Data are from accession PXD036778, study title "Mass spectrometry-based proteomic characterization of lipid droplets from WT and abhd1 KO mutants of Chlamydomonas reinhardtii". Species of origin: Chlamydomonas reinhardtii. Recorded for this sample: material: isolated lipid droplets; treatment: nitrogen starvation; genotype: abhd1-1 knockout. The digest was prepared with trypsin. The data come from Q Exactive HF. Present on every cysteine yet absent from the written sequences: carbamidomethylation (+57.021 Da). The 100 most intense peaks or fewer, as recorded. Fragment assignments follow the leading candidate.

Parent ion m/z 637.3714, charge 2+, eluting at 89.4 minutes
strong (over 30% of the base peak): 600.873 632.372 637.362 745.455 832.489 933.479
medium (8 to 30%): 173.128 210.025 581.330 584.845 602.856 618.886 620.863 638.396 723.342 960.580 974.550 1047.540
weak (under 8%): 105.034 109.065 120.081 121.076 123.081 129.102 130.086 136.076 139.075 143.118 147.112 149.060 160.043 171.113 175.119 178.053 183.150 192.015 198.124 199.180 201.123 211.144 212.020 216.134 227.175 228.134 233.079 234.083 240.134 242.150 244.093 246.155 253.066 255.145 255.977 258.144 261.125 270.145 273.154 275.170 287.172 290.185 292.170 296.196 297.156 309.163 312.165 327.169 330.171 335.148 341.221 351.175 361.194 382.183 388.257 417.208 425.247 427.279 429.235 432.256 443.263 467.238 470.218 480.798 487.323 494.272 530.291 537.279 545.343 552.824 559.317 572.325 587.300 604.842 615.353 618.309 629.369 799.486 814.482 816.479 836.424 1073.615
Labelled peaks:
- 147.112: y1 +K
- 275.170: y2 +Q
- 388.257: y3 +I
- 487.323: y4 +V
- 816.479: y7 +SLE
- 974.550: y9 +GT
- 1073.615: y10 +V
- 201.123: b2 +SI
- 129.102: y1-H2O
- 130.086: y1-NH3
- 258.144: y2-NH3
- 584.845: y11-H2O++
- 173.128: a2
First choice: SIVGTSLEVIQK (high, 90%)
Modified residues: none; Elemental formula: C56H100N14O19; Theoretical neutral mass: 1272.7289 Da; Bond coverage: 7 of 11; Source protein: Large ribosomal subunit protein eL24-related N-terminal domain-containing protein (CHLRE_09g391097v5, A0A2K3DE61); Protein positions: 108-119; Precursor neutral mass: 1272.728 Da
Further peaks fit a co-eluting peptide: ILNPIGEGAFSR (2+), giving y1 175.119, b2 227.175, y5 537.279, y7 723.342, y8 836.424, y9 933.479